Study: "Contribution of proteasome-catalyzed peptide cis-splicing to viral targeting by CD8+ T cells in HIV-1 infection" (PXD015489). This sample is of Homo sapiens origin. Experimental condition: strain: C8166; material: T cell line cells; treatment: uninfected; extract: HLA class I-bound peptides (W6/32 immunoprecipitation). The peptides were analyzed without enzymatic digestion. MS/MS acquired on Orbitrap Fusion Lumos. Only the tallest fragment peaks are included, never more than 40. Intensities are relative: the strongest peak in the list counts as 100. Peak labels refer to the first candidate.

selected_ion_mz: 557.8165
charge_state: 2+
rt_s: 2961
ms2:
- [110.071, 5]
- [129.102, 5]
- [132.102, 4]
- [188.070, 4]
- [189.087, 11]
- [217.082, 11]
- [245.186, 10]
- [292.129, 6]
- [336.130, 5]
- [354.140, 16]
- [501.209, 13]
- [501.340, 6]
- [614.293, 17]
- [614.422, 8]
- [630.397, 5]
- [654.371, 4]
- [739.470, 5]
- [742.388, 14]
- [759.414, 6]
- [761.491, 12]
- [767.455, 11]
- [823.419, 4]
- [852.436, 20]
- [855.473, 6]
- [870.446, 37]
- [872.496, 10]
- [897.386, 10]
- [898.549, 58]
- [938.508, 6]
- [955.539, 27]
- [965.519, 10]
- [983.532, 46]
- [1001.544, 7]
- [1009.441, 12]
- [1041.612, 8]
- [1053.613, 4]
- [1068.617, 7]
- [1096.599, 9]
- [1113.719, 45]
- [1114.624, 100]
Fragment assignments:
  132.102 y1
  245.186 y2
  501.340 y4
  614.422 y5
  761.491 y6
  898.549 y7
  217.082 b2
  354.140 b3
  501.209 b4
  614.293 b5
  742.388 b6
  870.446 b7
  983.532 b8
  336.130 b3-H2O
  852.436 b7-H2O
  965.519 b8-H2O
  189.087 a2
  955.539 a8
  1114.624 prec
  110.071 Imm-H
Suggested sequence: SEHFLKQLL
Certainty: very high
Modifications: none | Elemental formula: C52H83N13O14 | Matched intensity: 71% | Cleavages seen: 7 of 8 | Protein: ADP-ribosylhydrolase ARH3 (ADPRS, Q9NX46) | Observed mass: 1113.618 Da | Residues whose order the peaks leave open: S1-E2